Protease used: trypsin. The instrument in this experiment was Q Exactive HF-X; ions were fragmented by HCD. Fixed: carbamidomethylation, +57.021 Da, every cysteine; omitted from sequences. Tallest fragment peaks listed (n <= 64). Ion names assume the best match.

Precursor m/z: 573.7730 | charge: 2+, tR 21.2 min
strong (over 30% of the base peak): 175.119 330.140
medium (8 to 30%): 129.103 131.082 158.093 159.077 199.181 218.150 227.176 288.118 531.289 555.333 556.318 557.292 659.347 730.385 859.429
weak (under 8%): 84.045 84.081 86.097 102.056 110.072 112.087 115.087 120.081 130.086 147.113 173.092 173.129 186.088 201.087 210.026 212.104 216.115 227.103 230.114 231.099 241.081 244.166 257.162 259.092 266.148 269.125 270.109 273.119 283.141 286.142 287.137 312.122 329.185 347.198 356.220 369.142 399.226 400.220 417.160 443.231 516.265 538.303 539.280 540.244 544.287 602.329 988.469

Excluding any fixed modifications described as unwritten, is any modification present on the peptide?
Nope.

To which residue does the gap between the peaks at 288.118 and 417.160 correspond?
For a gap of 129.042, the match is glutamate (E), with residue mass 129.043.

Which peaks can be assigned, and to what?
ion	m/z
y(1)	175.12
y(5)	531.29
y(6)	602.33
y(7)	659.35
y(8)	730.39
y(9)	859.43
y(10)	988.47
b(2)	159.08
b(3)	288.12
b(4)	417.16
y(1)-NH3	158.09
b(3)-H2O	270.11
a(2)	131.08
int(TA)	173.09
int(AE)	201.09
int(EE-CO)	231.10
int(EE-H2O)	241.08
int(EE)	259.09
int(PST)	286.14
imm(E-H2O)	84.05
imm(E)	102.06
imm(R-NH3)	112.09

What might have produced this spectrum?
{"SAEEAGAPSTAR": "99%"}

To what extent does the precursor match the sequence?
Expected m/z 573.7729; deviation +0.1 ppm.

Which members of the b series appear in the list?
b2, b3 and b4.